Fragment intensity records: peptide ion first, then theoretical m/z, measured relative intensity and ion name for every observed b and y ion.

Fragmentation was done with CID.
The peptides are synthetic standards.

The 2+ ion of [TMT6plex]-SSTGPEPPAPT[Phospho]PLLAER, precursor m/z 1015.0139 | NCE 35
317.20	2	b(1)
375.20	6	y(3)
404.23	2	b(2)
488.28	5	y(4)
488.75	1	y(8) 2+
505.28	5	b(3)
562.30	6	b(4)
572.79	2	y(10) 2+
601.37	3	y(5)
621.32	1	y(11) 2+
659.36	2	b(5)
698.42	100	y(6)
788.40	76	b(6)
879.43	6	y(7)
885.45	4	b(7)
976.49	16	y(8)
982.50	100	b(8)
1047.52	5	y(9)
1053.54	24	b(9)
1144.58	13	y(10)
1241.63	27	y(11)
1331.61	2	b(11)
1370.67	2	y(12)
1428.66	4	b(12)
1467.72	2	y(13)
1524.75	4	y(14)
1541.74	2	b(13)
1654.83	6	b(14)
1854.91	3	b(16)

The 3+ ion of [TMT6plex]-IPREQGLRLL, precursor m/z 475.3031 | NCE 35
298.71	38	b(3) 2+
343.25	88	b(1)
363.23	38	b(4) 2+
401.29	25	y(3)
427.26	12	b(5) 2+
455.77	100	b(6) 2+
512.31	38	b(7) 2+
514.37	25	y(4)
541.33	100	y(9) 2+
571.39	88	y(5)
699.45	38	y(6)
828.49	25	y(7)

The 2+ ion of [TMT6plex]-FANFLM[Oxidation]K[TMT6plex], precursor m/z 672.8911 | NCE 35
376.28	80	y(1)
377.24	96	b(1)
448.28	75	b(2)
449.26	13	y(5) 2+
523.31	36	y(2)
562.32	86	b(3)
636.40	45	y(3)
709.39	88	b(4)
783.46	35	y(4)
822.47	100	b(5)
897.51	48	y(5)
968.54	77	y(6)
969.51	55	b(6)

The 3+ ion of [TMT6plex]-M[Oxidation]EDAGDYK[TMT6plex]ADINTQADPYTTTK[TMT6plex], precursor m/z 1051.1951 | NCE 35
376.28	6	y(1)
377.21	1	b(1)
477.32	3	y(2)
506.25	2	b(2)
578.37	6	y(3)
621.28	10	b(3)
627.33	2	y(9) 2+
679.42	6	y(4)
692.31	3	b(4)
692.84	1	b(8) 2+
728.36	4	b(9) 2+
734.88	2	y(11) 2+
785.88	34	b(10) 2+
791.42	2	y(12) 2+
842.48	11	y(5)
848.93	2	y(13) 2+
864.36	15	b(6)
899.44	8	b(12) 2+
939.53	100	y(6)
949.96	8	b(13) 2+
1013.99	12	b(14) 2+
1027.42	3	b(7)
1054.56	2	y(7)
1063.08	2	y(15) 2+
1107.03	95	b(16) 2+
1125.60	9	y(8)
1144.61	35	y(16) 2+
1155.55	2	b(17) 2+
1230.64	2	y(18) 2+
1237.08	5	b(18) 2+
1253.66	4	y(9)
1266.16	31	y(19) 2+
1287.61	1	b(19) 2+
1323.67	3	y(20) 2+
1338.13	4	b(20) 2+
1354.71	4	y(10)
1388.65	10	b(21) 2+
1468.75	8	y(11)
1581.83	12	y(12)
1767.90	1	y(14)

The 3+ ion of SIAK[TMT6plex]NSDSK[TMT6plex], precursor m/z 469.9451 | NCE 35
201.12	26	b(2)
232.16	2	y(2) 2+
272.16	14	b(3)
315.21	23	b(4) 2+
333.19	4	y(4) 2+
372.23	21	b(5) 2+
376.28	36	y(1)
390.21	17	y(5) 2+
415.75	48	b(6) 2+
463.31	100	y(2)
473.26	2	b(7) 2+
516.78	10	b(8) 2+
568.84	46	y(6) 2+
578.33	77	y(3)
604.36	82	y(7) 2+
629.42	18	b(4)
665.37	30	y(4)
743.46	3	b(5)
779.41	14	y(5)